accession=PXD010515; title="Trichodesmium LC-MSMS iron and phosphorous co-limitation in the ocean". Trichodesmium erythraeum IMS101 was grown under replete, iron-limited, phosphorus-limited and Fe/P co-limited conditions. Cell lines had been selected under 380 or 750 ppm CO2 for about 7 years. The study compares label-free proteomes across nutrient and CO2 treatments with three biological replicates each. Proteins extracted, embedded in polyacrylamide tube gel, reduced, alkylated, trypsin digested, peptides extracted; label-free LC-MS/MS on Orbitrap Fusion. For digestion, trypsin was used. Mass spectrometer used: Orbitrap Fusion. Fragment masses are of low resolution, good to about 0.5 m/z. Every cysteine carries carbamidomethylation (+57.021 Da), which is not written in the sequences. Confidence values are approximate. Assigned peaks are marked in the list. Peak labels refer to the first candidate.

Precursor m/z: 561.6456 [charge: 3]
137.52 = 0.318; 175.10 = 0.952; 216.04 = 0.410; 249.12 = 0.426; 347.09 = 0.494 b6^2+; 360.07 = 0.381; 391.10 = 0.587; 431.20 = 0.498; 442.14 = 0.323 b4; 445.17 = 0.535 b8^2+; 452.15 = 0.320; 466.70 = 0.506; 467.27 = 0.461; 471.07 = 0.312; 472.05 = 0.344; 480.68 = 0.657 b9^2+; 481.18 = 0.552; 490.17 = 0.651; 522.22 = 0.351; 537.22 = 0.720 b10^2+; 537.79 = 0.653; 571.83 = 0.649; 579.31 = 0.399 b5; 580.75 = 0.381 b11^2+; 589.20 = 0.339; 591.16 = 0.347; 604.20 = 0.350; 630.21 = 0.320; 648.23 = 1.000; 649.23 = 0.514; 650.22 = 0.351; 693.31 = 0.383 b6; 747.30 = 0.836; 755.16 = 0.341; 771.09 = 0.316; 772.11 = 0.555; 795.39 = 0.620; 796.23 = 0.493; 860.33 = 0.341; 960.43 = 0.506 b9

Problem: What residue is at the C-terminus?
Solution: Threonine (T).

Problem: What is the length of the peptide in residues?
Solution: A total of 15 residues.

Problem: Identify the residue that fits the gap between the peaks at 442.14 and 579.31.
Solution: The separation is 137.17, consistent with histidine (H) at residue mass 137.06.

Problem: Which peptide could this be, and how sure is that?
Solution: KITVHNPVALSQQFT - almost certain

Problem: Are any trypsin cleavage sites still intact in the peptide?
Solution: 1 (after K1).

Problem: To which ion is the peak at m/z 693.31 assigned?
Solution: The annotation at m/z 693.31 is b6, which stands for the first 6 residues (KITVHN), charge 1+.

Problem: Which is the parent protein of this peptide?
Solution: Global nitrogen regulator (ntcA, Q93DR1), residues 209 to 223; the same sequence is also encoded elsewhere (other genes: 1).